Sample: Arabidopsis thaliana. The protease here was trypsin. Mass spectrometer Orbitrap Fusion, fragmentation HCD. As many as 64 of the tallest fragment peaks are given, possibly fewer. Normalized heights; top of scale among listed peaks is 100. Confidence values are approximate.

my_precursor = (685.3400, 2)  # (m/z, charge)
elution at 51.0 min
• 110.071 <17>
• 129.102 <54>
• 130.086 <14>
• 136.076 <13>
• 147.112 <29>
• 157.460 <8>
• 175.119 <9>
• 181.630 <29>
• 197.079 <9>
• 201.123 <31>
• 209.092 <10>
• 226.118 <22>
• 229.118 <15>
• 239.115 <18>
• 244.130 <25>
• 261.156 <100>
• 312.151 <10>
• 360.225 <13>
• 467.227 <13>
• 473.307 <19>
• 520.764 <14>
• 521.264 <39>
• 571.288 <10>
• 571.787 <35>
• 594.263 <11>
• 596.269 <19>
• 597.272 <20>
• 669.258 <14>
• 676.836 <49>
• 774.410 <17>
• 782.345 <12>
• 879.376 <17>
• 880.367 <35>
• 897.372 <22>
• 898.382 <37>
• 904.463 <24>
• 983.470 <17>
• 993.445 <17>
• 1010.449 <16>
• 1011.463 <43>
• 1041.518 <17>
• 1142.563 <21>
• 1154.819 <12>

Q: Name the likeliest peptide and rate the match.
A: EVTHEWDLVNK (confidence 99%)

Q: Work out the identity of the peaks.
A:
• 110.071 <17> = immonium H
• 129.102 <54> = y1-H2O
• 130.086 <14> = y1-NH3
• 136.076 <13> = n/a
• 147.112 <29> = y1
• 157.460 <8> = n/a
• 175.119 <9> = n/a
• 181.630 <29> = n/a
• 197.079 <9> = n/a
• 201.123 <31> = a2
• 209.092 <10> = n/a
• 226.118 <22> = n/a
• 229.118 <15> = b2
• 239.115 <18> = internal-TH
• 244.130 <25> = y2-NH3
• 261.156 <100> = y2
• 312.151 <10> = b3-H2O
• 360.225 <13> = y3
• 467.227 <13> = b4
• 473.307 <19> = y4
• 520.764 <14> = y8^2
• 521.264 <39> = n/a
• 571.288 <10> = y9^2
• 571.787 <35> = n/a
• 594.263 <11> = n/a
• 596.269 <19> = b5
• 597.272 <20> = n/a
• 669.258 <14> = n/a
• 676.836 <49> = p-NH3^2
• 774.410 <17> = y6
• 782.345 <12> = b6
• 879.376 <17> = b7-H2O
• 880.367 <35> = n/a
• 897.372 <22> = b7
• 898.382 <37> = n/a
• 904.463 <24> = n/a
• 983.470 <17> = n/a
• 993.445 <17> = n/a
• 1010.449 <16> = b8
• 1011.463 <43> = n/a
• 1041.518 <17> = n/a
• 1142.563 <21> = n/a
• 1154.819 <12> = n/a

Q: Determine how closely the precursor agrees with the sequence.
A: The calculated m/z is 685.3410, so the error is -1.4 ppm.